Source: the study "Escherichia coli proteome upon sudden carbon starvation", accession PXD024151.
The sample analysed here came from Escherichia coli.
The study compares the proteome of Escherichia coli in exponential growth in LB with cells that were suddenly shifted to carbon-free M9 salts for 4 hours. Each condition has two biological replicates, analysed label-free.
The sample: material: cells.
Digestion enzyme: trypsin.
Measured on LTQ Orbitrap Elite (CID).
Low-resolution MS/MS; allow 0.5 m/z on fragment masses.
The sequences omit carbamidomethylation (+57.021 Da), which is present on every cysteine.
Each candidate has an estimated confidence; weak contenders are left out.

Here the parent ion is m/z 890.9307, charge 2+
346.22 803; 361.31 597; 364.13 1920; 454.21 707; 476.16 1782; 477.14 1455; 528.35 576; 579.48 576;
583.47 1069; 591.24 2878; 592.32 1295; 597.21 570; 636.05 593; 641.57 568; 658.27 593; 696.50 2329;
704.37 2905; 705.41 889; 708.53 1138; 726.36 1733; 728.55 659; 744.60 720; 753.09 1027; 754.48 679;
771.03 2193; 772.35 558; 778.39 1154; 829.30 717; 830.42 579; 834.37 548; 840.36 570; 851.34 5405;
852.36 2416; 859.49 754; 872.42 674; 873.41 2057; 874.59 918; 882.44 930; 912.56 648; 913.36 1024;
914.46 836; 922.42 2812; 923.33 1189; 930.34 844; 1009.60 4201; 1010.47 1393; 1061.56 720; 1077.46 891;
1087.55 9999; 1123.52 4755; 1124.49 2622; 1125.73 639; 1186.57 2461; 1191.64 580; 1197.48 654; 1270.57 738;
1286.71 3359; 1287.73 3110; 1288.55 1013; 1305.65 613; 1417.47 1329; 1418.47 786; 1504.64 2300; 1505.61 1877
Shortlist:
- LYSMYNSAFLDDLTK (99%)
Modifications: none
Chemical formula: C81H121N17O26S
Mass error: +4.4 ppm
Intensity explained: 58%
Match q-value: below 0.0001
From protein: Probable diguanylate cyclase DgcI (dgcI, Q8X6V3)
Position in protein: 288-302
Observed mass: 1779.847 Da
Stretches of unproven order: L1-Y2, L13-K15
Fragment annotation: 346.22: b_3-H2O | 361.31: y_3 | 364.13: b_3 | 476.16: y_4 | 591.24: y_5 | 592.32: y_5 iso1 | 658.27: b_5 | 704.37: y_6 | 705.41: y_6 iso1 | 753.09: y_13 2+ | 772.35: b_6 | 851.34: y_7 | 852.36: y_7 iso1 | 859.49: b_7 | 913.36: b_8-NH3 | 922.42: y_8 | 923.33: y_8 iso1 | 930.34: b_8 | 1009.60: y_9 | 1010.47: y_9 iso1 | 1077.46: b_9 | 1123.52: y_10 | 1124.49: y_10 iso1 | 1286.71: y_11 | 1287.73: y_11 iso1 | 1305.65: b_11 | 1417.47: y_12 | 1418.47: y_12 iso1 | 1504.64: y_13 | 1505.61: y_13 iso1